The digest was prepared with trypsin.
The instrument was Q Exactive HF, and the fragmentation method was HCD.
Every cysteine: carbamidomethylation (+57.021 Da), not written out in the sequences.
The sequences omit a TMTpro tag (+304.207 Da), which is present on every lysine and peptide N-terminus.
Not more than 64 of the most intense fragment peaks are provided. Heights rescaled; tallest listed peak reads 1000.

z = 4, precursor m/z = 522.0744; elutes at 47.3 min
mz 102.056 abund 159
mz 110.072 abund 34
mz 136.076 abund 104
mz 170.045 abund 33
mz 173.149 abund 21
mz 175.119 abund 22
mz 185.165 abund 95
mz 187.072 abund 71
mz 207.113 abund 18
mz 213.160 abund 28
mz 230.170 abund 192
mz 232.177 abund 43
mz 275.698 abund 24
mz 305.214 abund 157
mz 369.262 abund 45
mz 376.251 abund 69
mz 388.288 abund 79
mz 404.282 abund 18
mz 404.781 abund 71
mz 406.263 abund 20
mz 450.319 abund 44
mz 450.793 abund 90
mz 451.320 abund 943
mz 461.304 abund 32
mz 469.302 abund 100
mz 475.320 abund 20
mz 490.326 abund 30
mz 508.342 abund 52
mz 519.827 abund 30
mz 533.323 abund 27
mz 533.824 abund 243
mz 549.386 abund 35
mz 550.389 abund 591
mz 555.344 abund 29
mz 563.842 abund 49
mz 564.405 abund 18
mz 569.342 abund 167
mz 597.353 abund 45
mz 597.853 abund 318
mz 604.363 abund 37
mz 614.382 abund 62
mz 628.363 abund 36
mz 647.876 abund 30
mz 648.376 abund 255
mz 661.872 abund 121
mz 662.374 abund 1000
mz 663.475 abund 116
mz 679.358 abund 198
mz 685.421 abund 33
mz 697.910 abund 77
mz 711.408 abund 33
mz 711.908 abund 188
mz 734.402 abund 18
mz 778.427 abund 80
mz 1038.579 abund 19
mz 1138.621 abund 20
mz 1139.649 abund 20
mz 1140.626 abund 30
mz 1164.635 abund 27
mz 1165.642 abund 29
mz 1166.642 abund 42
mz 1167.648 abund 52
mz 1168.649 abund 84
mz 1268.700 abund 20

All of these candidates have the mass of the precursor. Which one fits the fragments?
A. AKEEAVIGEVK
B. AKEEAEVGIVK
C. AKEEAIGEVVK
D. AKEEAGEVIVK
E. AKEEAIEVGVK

The answer is D. For the b and y ions, the match counts are 8 for A, 10 for B, 8 for C, 12 for D and 8 for E.

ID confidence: very high, 99%
Annotated peaks: 102.056 -> E immonium | 185.165 -> VI-CO internal | 187.072 -> GE internal | 213.160 -> VI internal | 275.698 -> y2(2+) | 305.214 -> cleaved tag | 376.251 -> b1 | 404.781 -> b2(2+) | 451.320 -> y1 | 469.302 -> b3(2+) | 533.824 -> b4(2+) | 550.389 -> y2 | 569.342 -> b5(2+) | 597.853 -> b6(2+) | 662.374 -> b7(2+) | 663.475 -> y3 | 711.908 -> b8(2+)